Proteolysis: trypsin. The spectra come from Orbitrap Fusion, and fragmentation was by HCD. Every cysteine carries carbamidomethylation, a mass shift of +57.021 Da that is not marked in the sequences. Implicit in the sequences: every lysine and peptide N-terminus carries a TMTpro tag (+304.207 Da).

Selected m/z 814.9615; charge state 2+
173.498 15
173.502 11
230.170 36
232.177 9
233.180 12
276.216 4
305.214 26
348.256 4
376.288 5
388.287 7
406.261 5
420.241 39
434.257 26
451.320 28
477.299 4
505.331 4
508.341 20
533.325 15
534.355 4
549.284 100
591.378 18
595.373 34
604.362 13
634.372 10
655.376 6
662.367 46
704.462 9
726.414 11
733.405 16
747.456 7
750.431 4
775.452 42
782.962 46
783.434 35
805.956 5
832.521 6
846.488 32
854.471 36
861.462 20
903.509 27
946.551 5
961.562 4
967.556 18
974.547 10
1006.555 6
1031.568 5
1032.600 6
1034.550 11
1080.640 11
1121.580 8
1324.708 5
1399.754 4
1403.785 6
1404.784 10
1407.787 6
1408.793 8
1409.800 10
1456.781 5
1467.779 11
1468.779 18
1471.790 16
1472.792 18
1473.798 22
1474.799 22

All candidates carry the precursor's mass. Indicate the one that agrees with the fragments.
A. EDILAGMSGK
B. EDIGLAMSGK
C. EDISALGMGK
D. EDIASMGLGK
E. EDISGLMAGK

Answer: A

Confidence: very high
Ions assigned: 549.284 = b2, 662.367 = b3, 775.452 = b4, 854.471 = y6, 783.434 = y5, 595.373 = y3, 846.488 = b5, 451.320 = y1, 903.509 = b6, 305.214 = whole tag, 434.257 = b1, 508.341 = y2, 967.556 = y7, 1080.640 = y8, 726.414 = y4, 1034.550 = b7, 634.372 = a3, 1121.580 = b8, 747.456 = a4, 1006.555 = a7, 406.261 = a1, 805.956 = p-H2O²⁺
Apparently also in the isolation window: DIAEQLGM[+15.9949]K (2+), giving 533.325 = b2, 604.362 = b3, 655.376 = y3, 733.405 = b4, 861.462 = b5, 974.547 = b6, 1031.568 = b7